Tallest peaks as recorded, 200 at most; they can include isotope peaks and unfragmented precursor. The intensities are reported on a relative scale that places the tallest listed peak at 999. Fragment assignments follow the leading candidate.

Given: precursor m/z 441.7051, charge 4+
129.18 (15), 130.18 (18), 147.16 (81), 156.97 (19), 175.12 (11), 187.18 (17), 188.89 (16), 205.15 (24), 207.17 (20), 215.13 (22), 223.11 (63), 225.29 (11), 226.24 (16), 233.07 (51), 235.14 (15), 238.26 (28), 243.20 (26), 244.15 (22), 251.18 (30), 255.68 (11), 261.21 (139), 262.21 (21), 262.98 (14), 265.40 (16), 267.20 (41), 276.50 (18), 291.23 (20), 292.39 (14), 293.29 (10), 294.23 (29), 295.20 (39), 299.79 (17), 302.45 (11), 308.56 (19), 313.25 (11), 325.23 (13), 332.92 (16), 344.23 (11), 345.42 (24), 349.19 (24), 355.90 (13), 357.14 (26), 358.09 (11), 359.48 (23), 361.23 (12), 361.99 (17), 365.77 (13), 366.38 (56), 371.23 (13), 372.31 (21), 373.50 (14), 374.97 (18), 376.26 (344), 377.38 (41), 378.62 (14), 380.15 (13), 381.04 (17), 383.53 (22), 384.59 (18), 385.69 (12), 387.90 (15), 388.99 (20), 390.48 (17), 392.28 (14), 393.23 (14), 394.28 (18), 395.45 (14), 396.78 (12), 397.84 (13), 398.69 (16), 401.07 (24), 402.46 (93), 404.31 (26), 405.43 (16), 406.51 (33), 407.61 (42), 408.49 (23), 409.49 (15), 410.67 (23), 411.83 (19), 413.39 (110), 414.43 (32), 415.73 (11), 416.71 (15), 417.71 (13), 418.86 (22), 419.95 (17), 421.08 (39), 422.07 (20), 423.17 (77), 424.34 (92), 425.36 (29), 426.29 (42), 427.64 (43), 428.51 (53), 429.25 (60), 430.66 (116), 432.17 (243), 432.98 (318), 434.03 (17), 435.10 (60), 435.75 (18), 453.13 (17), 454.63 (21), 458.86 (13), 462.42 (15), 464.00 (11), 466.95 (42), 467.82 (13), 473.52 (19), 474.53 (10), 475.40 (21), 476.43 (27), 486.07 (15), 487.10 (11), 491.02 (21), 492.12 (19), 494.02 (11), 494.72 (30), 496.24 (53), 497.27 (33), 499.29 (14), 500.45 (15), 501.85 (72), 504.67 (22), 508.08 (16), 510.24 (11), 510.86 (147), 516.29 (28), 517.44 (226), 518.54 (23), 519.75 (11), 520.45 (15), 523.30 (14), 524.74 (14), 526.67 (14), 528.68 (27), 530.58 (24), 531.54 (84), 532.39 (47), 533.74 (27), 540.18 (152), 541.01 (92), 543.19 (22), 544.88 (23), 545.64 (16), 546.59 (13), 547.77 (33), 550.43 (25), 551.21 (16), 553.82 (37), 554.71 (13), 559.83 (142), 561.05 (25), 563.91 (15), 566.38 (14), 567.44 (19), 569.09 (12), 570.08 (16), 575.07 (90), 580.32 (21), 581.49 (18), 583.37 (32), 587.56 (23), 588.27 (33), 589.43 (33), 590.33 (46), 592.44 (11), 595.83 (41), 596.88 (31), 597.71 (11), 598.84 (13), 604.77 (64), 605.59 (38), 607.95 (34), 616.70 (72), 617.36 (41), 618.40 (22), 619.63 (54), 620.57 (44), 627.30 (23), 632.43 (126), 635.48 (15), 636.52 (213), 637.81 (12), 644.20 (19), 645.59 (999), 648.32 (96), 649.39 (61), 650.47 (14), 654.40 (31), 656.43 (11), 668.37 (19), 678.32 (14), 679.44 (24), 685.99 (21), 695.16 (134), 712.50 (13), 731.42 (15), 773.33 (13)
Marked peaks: 147.16: y1 +K, 261.21: y2 +N, 376.26: y3 +N(+0.98), 475.40: y4 +V, 679.44: y6 +FG, 517.44: y9 2+ +TRP, 575.07: y10 2+ +D, 632.43: y11 2+ +D, 510.86: y13 3+ +HE, 559.83: y14 3+ +F, 372.31: b3 +SFH, 645.59: b11 2+, 430.66: b11 3+, 695.16: b12 2+ +V, 540.18: b14 3+ +N(+0.98)N, 636.52: b11-H2O 2+, 377.38: y3 M+1
Proposed sequence: SFHEDDTRPFGVN(+0.98)NK (prob. 0.80) / SFHEDDTRPFGVNN(+0.98)K (prob. 0.15)
These differ only in where the modification sits.

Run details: Species listed for the study: Bathymodiolus thermophilus and Bathymodiolus azoricus. Conditions of this sample: material: gill tissue. Peptides were generated by digestion with trypsin. The fragment scans are low resolution (about ±0.5 m/z).